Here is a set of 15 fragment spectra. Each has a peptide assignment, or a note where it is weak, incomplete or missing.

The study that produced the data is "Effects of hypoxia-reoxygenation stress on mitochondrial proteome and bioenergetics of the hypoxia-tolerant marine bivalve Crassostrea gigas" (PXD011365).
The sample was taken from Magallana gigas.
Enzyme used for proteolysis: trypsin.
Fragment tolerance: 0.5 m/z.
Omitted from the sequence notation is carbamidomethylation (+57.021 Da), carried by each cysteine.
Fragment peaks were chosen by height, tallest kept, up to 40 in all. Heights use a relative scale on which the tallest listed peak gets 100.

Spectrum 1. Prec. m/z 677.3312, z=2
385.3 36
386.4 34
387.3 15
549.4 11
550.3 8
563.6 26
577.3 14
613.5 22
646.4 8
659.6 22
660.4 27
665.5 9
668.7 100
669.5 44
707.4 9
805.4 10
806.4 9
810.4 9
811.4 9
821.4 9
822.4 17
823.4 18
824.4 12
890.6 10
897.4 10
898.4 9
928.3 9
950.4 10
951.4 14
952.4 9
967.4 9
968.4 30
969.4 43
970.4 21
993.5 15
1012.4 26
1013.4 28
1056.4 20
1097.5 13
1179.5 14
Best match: none found
Precursor neutral mass: 1352.648 Da

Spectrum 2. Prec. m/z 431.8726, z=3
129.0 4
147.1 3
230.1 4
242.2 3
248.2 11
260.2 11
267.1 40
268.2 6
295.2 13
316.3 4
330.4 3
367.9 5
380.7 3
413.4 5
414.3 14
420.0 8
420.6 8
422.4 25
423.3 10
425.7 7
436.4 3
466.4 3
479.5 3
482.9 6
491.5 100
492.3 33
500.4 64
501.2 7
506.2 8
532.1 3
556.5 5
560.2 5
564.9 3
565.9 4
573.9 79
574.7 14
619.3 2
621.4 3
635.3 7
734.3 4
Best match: no confident match
Precursor neutral mass: 1292.596 Da

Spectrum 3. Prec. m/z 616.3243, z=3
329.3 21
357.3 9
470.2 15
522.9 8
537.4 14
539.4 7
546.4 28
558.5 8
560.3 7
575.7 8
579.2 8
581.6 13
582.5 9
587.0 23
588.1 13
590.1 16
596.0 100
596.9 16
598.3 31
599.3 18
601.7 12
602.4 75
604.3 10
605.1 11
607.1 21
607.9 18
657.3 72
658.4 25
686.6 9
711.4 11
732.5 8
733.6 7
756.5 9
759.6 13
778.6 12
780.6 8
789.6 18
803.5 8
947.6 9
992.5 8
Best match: no peptide assigned
Precursor neutral mass: 1845.951 Da

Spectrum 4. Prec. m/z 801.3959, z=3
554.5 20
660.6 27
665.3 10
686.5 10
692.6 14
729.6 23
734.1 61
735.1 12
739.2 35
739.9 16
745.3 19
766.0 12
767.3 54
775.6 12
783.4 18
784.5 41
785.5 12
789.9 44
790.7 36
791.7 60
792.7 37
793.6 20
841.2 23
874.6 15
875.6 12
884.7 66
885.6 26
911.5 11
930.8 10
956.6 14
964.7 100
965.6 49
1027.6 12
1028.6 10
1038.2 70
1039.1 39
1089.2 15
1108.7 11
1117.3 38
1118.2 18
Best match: no peptide assigned
Precursor neutral mass: 2401.166 Da

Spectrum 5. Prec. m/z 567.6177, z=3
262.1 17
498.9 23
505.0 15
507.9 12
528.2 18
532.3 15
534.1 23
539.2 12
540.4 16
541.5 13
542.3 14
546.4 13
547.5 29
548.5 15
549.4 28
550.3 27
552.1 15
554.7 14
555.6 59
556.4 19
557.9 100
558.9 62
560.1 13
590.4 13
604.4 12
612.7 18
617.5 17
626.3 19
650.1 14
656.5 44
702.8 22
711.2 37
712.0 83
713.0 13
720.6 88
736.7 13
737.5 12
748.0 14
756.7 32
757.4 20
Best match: TCQSPIHTSVIGCLK (25%) or something unlisted (75%)
Precursor neutral mass: 1699.831 Da
Annotation:
720.6 → y13^2+
656.5 → y12^2+
612.7 → y11^2+ or b11^2+
262.1 → b2
590.4 → y5
507.9 → y9^2+

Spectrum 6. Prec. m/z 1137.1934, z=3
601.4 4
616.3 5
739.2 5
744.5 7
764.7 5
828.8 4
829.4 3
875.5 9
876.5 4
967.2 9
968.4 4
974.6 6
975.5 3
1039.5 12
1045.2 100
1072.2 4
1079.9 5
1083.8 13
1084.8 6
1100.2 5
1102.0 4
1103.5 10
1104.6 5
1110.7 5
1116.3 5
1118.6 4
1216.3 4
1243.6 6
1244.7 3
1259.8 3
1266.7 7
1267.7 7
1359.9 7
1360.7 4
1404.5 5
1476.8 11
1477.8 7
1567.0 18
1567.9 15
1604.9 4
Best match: unidentified
Precursor neutral mass: 3408.558 Da

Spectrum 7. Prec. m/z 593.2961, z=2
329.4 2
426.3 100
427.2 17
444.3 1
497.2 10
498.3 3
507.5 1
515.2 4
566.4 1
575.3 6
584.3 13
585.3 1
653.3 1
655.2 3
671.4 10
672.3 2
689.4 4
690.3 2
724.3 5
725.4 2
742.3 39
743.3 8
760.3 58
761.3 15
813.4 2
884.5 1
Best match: no peptide assigned
Precursor neutral mass: 1184.578 Da

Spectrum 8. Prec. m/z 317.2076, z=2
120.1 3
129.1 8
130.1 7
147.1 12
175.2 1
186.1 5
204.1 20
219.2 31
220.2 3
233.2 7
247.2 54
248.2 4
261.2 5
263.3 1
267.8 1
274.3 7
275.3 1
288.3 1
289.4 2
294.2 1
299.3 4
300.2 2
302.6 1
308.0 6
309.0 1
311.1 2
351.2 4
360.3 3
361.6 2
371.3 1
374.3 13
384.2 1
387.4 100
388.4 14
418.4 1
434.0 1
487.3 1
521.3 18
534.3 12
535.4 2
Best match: no peptide assigned
Precursor neutral mass: 632.401 Da

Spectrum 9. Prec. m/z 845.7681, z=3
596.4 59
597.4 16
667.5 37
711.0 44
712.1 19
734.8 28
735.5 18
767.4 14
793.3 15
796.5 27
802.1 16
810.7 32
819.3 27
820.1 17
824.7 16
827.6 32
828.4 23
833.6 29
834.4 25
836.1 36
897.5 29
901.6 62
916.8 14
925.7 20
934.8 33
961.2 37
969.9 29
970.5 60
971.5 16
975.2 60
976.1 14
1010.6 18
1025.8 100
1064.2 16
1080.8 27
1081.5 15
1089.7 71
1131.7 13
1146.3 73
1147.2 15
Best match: no peptide assigned
Precursor neutral mass: 2534.282 Da

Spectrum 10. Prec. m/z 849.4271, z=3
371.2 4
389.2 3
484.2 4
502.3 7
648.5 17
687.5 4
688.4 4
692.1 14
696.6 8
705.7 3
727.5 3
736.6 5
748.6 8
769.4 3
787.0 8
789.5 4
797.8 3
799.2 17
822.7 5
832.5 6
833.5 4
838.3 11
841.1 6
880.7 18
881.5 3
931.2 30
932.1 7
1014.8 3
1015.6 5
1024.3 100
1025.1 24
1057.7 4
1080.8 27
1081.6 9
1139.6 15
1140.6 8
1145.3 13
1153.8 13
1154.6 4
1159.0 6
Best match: unassigned
Precursor neutral mass: 2545.259 Da

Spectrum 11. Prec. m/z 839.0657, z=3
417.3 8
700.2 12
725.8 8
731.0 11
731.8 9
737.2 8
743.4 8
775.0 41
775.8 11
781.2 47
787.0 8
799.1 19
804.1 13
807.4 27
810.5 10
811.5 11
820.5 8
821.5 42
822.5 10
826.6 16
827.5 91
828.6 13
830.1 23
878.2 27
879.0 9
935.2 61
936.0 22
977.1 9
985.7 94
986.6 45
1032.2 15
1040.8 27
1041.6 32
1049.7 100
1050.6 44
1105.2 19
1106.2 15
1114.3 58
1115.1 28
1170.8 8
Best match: unidentified
Precursor neutral mass: 2514.175 Da

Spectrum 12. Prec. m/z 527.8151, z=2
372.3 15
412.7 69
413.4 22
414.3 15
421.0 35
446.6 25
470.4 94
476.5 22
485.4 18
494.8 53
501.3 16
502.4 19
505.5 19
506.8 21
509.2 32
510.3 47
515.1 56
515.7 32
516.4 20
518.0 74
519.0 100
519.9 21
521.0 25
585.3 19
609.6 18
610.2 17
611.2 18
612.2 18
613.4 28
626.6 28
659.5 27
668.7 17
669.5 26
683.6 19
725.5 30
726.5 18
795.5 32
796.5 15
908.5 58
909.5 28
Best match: DDVVRPILK (90%)
Calculated mass: 1053.6182 Da | Matched intensity: 39% | Precursor neutral mass: 1053.616 Da | Residues the ladder does not order: P6-I7
Annotation:
519.0 → precursor-H2O^2+
470.4 → y4
412.7 → y7^2+
908.5 → b8
795.5 → b7
725.5 → y6
626.6 → y5
909.5 → b8 M+1
585.3 → b5
726.5 → y6 M+1
796.5 → b7 M+1

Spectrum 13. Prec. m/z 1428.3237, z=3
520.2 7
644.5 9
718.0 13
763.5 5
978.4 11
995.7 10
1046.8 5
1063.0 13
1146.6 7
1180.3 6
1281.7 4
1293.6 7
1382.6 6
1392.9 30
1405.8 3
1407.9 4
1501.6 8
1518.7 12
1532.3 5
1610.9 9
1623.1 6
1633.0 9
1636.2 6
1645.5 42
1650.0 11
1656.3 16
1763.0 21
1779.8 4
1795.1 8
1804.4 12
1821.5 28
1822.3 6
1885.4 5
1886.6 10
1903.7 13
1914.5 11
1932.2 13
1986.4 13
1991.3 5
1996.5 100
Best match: no confident match
Precursor neutral mass: 4281.949 Da

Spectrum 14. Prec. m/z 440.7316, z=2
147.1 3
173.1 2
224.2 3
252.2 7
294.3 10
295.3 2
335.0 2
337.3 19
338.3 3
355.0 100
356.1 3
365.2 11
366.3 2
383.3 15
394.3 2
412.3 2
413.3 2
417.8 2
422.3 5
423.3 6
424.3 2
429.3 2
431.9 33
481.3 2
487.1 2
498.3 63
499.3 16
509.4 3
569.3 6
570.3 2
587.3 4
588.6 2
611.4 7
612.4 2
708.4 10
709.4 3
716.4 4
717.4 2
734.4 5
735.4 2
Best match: LRSTEM(ox)K (65%) or LPGDFGFK (15%) or something unlisted (20%)
The fragments do not clearly separate these candidates.
Precursor neutral mass: 879.449 Da
Annotation (top candidate):
431.9 → precursor-H2O^2+
294.3 → y2
611.4 → y5
252.2 → b2-H2O
423.3 → y3
569.3 → b5-H2O
734.4 → b6
716.4 → b6-H2O
587.3 → b5
147.1 → y1
735.4 → b6 M+1
612.4 → y5 M+1
424.3 → y3 M+1

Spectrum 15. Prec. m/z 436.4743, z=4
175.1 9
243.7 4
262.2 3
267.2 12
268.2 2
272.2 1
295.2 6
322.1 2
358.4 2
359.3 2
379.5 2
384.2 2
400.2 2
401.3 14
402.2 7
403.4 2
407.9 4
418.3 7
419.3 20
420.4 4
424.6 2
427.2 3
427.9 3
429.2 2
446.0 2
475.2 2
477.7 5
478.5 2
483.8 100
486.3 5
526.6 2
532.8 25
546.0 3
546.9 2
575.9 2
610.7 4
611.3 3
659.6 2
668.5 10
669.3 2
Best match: none found
Precursor neutral mass: 1741.868 Da